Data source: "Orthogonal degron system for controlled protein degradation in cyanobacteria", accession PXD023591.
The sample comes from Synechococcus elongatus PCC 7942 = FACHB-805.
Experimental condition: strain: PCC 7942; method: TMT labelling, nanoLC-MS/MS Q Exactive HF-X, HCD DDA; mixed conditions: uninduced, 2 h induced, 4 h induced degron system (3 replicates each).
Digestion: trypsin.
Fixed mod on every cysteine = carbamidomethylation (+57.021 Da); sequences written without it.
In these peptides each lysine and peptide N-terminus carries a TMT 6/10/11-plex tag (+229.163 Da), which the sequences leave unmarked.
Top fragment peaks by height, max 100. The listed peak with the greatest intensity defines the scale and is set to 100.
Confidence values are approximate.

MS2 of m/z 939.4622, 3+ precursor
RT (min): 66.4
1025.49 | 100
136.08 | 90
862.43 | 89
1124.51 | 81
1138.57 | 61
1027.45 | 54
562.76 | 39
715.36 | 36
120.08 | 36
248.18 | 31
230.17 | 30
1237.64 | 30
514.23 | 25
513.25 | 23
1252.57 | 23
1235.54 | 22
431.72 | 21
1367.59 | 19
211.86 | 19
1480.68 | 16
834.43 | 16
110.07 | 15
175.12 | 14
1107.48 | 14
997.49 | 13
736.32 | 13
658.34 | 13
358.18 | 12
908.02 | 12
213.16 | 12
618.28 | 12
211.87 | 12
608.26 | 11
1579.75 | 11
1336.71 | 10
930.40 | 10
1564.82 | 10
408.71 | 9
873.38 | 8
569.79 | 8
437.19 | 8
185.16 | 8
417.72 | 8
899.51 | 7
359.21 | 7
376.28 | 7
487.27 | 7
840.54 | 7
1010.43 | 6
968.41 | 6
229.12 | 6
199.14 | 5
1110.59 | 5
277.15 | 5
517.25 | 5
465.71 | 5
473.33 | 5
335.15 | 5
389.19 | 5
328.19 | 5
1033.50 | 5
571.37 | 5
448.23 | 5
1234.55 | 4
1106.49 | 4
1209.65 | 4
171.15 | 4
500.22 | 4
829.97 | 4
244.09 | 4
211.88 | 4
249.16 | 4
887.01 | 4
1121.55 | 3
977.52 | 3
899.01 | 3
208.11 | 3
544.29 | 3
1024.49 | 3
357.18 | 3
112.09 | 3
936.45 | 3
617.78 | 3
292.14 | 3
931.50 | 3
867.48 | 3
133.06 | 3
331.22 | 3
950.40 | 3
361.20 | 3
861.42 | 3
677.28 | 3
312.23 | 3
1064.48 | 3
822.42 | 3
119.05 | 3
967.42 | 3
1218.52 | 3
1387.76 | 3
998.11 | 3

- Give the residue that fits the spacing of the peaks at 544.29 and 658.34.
  The distance between the peaks is 114.05, which fits the residue mass of asparagine (N), 114.04.

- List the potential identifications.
  EQGNGFYLVVLDQPPGHQCLCR
Confidence: 99%

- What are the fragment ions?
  [(110.07, "Imm-H"), (112.09, "Imm-R-NH3"), (120.08, "Imm-F"), (136.08, "Imm-Y"), (171.15, "int VV-CO"), (175.12, "y1"), (185.16, "int LV-CO"), (199.14, "int VV"), (213.16, "int LV"), (229.12, "int LD"), (230.17, "whole tag"), (244.09, "int DQ"), (249.16, "int YL-CO"), (277.15, "int YL"), (292.14, "int PGH"), (312.23, "int LVV"), (328.19, "int VLD"), (331.22, "a1"), (335.15, "y2"), (357.18, "int LDQ"), (359.21, "b1"), (389.19, "int PPGH"), (437.19, "y6^2"), (448.23, "y3"), (465.71, "y7^2"), (487.27, "b2"), (514.23, "y8^2"), (517.25, "int PPGHQ"), (544.29, "b3"), (562.76, "y9^2"), (608.26, "y4"), (618.28, "y10-NH3^2"), (658.34, "b4"), (677.28, "int PPGHQC"), (715.36, "b5"), (736.32, "y5"), (834.43, "a6"), (862.43, "b6"), (873.38, "y6"), (930.40, "y7"), (997.49, "a7"), (1010.43, "y8-NH3"), (1025.49, "b7"), (1027.45, "y8"), (1107.48, "y9-NH3"), (1110.59, "a8"), (1121.55, "b8-NH3"), (1124.51, "y9"), (1138.57, "b8"), (1209.65, "a9"), (1235.54, "y10-NH3"), (1237.64, "b9"), (1252.57, "y10"), (1336.71, "b10"), (1367.59, "y11"), (1480.68, "y12"), (1564.82, "b12"), (1579.75, "y13")]

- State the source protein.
  Translation initiation factor IF-1 (SEB0016, Q935Y0), residues 11 to 32.

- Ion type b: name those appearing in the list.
  b1, b2, b3, b4, b5, b6, b7, b8, b9, b10 and b12.